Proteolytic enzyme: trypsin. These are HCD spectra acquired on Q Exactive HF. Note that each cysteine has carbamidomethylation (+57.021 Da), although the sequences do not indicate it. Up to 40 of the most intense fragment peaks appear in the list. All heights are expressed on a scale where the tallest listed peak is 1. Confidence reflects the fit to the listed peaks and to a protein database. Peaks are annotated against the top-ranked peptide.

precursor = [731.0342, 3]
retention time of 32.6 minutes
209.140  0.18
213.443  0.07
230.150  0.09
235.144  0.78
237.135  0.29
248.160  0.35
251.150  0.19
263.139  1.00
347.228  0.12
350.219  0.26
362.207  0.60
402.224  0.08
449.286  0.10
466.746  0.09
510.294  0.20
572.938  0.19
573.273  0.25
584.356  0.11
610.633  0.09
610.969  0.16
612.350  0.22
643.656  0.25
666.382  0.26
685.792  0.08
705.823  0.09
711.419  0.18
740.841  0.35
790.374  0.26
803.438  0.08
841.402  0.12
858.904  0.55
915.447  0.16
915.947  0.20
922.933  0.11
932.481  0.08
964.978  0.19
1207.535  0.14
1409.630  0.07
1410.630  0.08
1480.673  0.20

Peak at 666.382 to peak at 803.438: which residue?
The gap equals 137.056 and corresponds to histidine (H), which has a residue mass of 137.059.

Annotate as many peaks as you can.
248.160 is y2 +TK | 347.228 is y3 +V | 510.294 is y4 +Y | 666.382 is y6 +GV | 803.438 is y7 +H | 402.224 is y7 2+ | 932.481 is y8 +E | 466.746 is y8 2+ | 1207.535 is y10 +CD | 1409.630 is y12 +TT | 1480.673 is y13 +A | 740.841 is y13 2+ | 790.374 is y14 2+ +V | 858.904 is y15 2+ +H | 915.447 is y16 2+ +I | 610.633 is y16 3+ | 964.978 is y17 2+ +V | 643.656 is y17 3+ | 263.139 is b2 +YV | 362.207 is b3 +V | 612.350 is b5 +IH | 711.419 is b6 +V | 841.402 is b15 2+ | 922.933 is b16 2+ +Y | 230.150 is y2-H2O | 235.144 is a2 | 584.356 is a5 | 209.140 is int(HV-CO) | 237.135 is int(HV) | 251.150 is int(IH) | 350.219 is int(VIH) | 449.286 is int(VVIH) | 610.969 is y16 3+ 13C | 915.947 is y16 2+ 13C | 1410.630 is y12 13C

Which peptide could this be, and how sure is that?
YVVIHVATTCDEHGVYVTK (high, 99%)